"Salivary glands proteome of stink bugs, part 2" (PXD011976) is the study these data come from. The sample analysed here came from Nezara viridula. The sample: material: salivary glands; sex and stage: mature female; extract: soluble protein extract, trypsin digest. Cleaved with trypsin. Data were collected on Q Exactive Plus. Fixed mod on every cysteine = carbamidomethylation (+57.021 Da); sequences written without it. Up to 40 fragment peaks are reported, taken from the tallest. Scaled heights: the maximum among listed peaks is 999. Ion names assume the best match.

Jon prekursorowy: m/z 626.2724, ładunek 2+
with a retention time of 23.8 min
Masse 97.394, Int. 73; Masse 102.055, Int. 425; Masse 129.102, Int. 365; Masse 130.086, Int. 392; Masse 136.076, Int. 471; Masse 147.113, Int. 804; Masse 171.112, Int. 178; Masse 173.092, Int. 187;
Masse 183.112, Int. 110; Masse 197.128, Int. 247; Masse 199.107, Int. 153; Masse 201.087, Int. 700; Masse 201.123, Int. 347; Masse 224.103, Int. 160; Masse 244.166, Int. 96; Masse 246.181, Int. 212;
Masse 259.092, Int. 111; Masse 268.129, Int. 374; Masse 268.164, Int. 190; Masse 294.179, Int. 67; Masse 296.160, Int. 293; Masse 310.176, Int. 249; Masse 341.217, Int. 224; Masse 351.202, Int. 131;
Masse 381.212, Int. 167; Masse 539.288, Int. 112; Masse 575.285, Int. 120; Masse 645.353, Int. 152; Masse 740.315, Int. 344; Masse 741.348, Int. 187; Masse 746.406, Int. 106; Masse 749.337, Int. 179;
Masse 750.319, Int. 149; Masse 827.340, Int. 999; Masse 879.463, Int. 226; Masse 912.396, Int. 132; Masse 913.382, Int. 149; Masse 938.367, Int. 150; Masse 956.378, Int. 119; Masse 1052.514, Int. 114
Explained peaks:
m/z 147.11: y1+ +K
m/z 310.18: y2+ +Y
m/z 381.21: y3+ +A
m/z 740.32: y6+ +DED
m/z 827.34: y7+ +S
m/z 956.38: y8+ +E
m/z 296.16: b3+ +(-17.03)-QLA
m/z 129.10: y1-H2O+
m/z 130.09: y1-NH3+
m/z 938.37: y8-H2O+
m/z 197.13: a2+
m/z 268.16: a3+
m/z 173.09: internal AE-CO
m/z 201.09: internal AE
m/z 102.06: Imm-E
m/z 136.08: Imm-Y
Possible identities: {"(-17.03)-QLAESDEDAYK": "99%"}
Modifications: cyclisation to pyroglutamate on the N-terminus; Chemical formula: C53H78N12O23; Explained intensity: 61%; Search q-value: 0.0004; From protein: Large ribosomal subunit protein uL18 (NEZAVI_LOCUS10697, A0A9P0HGZ5); Position in protein: 210-220; Protein's organism: Nezara viridula; Measured neutral mass: 1250.530 Da